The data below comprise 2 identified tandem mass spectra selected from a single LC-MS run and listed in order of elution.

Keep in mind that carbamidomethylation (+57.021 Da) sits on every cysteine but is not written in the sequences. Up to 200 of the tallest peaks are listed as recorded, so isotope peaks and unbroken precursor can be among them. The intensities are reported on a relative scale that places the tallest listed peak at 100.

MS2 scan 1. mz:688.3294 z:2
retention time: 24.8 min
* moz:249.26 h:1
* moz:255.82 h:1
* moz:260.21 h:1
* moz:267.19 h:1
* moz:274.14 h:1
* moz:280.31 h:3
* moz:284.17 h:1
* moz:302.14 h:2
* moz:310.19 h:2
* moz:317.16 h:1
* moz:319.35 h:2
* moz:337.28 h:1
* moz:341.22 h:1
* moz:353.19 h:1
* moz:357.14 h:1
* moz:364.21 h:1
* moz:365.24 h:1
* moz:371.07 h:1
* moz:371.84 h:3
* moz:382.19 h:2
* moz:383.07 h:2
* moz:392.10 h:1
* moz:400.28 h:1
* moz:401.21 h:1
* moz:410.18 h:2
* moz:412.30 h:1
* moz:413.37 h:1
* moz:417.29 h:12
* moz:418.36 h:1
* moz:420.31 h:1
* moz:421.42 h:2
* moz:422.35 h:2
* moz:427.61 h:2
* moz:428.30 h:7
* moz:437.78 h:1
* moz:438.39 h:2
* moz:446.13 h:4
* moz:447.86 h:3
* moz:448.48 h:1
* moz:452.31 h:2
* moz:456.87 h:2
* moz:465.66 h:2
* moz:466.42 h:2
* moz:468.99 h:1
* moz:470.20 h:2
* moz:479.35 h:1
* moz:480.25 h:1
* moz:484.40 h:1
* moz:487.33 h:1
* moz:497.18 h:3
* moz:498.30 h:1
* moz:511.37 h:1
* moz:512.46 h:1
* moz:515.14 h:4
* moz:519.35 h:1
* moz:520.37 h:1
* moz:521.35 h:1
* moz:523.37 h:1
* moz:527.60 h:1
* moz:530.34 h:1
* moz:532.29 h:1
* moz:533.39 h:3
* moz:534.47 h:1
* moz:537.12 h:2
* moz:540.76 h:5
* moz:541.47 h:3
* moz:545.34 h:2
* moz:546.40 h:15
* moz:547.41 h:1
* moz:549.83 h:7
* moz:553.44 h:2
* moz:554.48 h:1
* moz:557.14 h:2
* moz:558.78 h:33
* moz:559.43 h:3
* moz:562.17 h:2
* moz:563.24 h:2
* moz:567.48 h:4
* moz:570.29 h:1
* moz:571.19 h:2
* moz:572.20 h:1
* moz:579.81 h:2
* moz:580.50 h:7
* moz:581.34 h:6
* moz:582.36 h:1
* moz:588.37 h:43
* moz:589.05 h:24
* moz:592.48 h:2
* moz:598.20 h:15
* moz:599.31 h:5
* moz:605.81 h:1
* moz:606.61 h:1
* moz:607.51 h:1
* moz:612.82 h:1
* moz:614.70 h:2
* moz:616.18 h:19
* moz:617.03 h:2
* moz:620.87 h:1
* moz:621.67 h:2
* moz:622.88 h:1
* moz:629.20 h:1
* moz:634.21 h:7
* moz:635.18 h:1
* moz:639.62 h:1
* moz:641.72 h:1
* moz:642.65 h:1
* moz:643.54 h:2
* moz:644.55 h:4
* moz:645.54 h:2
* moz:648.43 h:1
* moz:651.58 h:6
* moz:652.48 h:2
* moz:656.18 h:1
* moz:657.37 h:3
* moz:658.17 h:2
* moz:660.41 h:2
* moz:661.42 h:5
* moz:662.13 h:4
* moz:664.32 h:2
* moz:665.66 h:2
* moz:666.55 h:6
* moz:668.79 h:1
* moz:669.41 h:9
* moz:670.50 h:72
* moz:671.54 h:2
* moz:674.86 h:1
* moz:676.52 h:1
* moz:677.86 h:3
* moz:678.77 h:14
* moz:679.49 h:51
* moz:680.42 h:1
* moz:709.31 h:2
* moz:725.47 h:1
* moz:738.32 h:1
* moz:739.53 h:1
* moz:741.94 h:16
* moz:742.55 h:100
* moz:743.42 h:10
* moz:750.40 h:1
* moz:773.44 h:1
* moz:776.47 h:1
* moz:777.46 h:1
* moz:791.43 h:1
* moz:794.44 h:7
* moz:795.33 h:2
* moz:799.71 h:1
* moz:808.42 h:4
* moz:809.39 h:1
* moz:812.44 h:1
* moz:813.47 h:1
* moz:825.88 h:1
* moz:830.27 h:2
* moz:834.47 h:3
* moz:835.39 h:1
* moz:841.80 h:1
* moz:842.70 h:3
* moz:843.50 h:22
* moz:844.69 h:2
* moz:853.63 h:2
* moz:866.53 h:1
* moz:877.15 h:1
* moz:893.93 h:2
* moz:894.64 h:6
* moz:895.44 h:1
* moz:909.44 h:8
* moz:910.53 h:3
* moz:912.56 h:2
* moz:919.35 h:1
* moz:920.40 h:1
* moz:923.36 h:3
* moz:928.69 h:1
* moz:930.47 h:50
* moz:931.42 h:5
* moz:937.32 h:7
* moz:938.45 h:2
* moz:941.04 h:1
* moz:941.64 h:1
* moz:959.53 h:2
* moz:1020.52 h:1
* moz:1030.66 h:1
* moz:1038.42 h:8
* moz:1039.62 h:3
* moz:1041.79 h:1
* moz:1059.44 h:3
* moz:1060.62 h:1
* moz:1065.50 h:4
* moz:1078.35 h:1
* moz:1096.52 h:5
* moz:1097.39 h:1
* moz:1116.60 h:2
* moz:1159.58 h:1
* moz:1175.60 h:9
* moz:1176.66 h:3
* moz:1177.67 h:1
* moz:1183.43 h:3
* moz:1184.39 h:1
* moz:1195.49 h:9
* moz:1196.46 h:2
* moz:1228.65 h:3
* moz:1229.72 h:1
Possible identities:
#1 SGDGESTPVEHVR[+6.0201] (very strong)
Precursor neutral mass: 1374.644 Da
Matched peaks: 280.31: y2; 417.29: y3; 418.36: y3+i; 428.30: b5-H2O; 446.13: b5; 515.14: b6-H2O; 533.39: b6; 534.47: b6+i; 546.40: y4; 547.41: y4+i; 558.78: y10^2; 598.20: b12^2; 616.18: b7-H2O or y11^2; 634.21: b7; 635.18: b7+i; 679.49: p-H2O^2; 742.55: y6; 743.42: y6+i; 843.50: y7; 844.69: y7+i; 930.47: y8; 1059.44: y9; 1060.62: y9+i; 1096.52: b11; 1097.39: b11+i; 1195.49: b12; 1196.46: b12+i

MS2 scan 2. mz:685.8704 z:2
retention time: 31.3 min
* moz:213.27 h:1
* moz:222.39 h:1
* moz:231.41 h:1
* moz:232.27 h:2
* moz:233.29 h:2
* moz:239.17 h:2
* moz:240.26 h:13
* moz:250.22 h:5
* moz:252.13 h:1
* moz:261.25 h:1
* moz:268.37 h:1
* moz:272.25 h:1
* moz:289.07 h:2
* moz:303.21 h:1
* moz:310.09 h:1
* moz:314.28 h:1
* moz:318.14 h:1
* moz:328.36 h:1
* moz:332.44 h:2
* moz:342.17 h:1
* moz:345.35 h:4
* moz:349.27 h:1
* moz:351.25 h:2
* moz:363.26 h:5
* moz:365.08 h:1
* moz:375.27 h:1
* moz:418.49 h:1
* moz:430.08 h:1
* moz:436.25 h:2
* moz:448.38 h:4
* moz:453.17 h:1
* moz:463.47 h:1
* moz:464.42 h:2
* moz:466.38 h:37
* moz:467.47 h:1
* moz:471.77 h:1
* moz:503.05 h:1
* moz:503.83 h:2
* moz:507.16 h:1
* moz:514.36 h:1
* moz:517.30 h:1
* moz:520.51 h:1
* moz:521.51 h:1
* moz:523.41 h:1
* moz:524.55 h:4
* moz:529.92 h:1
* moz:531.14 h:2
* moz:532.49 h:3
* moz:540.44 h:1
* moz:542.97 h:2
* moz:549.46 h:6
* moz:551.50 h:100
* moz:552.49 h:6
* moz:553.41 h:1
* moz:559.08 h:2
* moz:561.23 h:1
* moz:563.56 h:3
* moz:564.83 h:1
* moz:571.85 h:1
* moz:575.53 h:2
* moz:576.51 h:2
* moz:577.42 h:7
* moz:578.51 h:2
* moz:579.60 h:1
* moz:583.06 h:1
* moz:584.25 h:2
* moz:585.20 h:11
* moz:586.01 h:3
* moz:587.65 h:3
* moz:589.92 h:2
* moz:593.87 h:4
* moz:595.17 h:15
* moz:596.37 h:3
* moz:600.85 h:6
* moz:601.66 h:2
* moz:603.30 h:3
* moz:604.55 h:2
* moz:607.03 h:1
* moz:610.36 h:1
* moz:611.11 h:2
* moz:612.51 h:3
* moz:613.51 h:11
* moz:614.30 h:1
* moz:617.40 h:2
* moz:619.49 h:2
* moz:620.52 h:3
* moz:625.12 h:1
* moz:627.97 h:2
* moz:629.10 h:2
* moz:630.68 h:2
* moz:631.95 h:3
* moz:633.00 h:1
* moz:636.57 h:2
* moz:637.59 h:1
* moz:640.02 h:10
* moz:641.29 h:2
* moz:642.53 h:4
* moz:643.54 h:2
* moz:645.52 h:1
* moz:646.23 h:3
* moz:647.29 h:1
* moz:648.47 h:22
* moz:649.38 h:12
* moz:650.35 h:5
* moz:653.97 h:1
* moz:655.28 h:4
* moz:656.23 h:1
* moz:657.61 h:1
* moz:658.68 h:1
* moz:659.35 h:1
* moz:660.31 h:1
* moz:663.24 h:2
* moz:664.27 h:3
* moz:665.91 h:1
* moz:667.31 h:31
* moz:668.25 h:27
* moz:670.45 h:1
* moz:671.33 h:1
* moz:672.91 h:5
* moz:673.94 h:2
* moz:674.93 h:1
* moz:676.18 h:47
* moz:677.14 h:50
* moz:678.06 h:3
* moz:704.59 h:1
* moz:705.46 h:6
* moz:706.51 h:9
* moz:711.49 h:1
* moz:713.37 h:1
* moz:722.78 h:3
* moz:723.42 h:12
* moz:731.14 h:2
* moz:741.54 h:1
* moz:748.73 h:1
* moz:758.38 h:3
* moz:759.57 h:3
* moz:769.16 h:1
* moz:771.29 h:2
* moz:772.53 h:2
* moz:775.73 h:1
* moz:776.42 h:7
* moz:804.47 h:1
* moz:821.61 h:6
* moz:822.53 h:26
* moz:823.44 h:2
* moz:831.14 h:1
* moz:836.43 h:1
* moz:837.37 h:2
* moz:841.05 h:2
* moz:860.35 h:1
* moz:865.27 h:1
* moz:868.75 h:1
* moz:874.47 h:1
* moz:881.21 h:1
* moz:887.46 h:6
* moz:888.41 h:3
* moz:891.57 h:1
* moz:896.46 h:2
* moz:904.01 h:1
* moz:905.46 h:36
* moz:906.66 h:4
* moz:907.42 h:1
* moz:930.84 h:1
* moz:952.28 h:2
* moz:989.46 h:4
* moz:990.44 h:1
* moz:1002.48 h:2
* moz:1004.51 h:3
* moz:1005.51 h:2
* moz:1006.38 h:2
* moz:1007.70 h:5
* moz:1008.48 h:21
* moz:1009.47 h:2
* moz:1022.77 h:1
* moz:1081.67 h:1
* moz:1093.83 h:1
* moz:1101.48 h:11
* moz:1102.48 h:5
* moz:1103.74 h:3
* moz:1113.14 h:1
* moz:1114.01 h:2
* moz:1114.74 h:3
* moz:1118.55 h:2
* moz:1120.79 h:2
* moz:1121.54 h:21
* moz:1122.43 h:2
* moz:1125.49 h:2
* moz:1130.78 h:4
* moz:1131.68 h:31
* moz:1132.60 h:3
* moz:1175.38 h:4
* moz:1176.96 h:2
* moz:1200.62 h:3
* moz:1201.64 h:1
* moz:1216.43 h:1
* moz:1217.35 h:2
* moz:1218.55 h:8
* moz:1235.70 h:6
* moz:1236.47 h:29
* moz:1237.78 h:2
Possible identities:
#1 K[+6.0201]DIWVQEPESK[+6.0201] (very strong)
Precursor neutral mass: 1369.726 Da
Matched peaks: 240.26: y2; 250.22: b2; 345.35: b3-H2O; 351.25: y3-H2O; 363.26: b3; 466.38: y4; 467.47: y4+i; 595.17: y5; 596.37: y5+i; 648.47: b5; 677.14: p-H2O^2; 723.42: y6; 758.38: b6-H2O; 776.42: b6; 822.53: y7; 823.44: y7+i; 887.46: b7-H2O; 905.46: b7; 1008.48: y8; 1009.47: y8+i; 1121.54: y9; 1122.43: y9+i; 1131.68: b9; 1132.60: b9+i; 1200.62: b10-H2O; 1201.64: b10-H2O+i; 1236.47: y10

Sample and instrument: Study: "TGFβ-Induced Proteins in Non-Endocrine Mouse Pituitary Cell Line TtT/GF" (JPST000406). The sample analysed here came from Mus musculus. The study asks which proteins are induced by TGFβ in the mouse pituitary cell line TtT/GF, which has folliculostellate and pericyte-like properties. SILAC was used: vehicle-treated cells in light medium were mixed with heavy-labelled cells treated with TGFβ or with the TGFβ receptor I inhibitor SB431542, in three experiments, with fractionated samples measured twice. Sample details: strain: TtT/GF; material: cultured cells; silac mix: vehicle (light) and SB431542 TGFβ receptor I inhibitor (heavy); fraction: fraction 4. The protease used was trypsin. Spectra were acquired on LTQ Orbitrap. Fragment m/z values are accurate only to about 0.5.